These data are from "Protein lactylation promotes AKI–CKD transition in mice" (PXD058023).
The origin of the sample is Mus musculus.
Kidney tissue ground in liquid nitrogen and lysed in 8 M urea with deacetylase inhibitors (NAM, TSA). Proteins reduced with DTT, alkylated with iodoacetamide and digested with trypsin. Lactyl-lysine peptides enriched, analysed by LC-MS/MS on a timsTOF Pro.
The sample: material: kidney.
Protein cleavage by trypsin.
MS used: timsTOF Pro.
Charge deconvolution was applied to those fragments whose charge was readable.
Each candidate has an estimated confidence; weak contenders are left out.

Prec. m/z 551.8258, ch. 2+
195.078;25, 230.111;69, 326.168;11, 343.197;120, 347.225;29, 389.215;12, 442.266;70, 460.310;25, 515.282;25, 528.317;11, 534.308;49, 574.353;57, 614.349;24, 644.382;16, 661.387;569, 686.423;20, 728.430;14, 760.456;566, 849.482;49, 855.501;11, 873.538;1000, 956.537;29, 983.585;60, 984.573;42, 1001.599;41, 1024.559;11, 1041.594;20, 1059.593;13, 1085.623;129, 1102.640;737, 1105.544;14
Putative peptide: TQLVSNLK[Lactyl]K [75%]
Annotation: b2+ 230.11 | b3-NH3+ 326.17 | b3+ 343.20 | y2+ 347.23 | b4+ 442.27 | y3+ 460.31 | int SNLK[Lactyl] 515.28 | y4+ 574.35 | y5+ 661.39 | y6+ 760.46 | y7+ 873.54 | b8+ 956.54 | y8-H2O+ 983.59 | y8-NH3+ 984.57 | y8+ 1001.60 | precursor+ 1102.64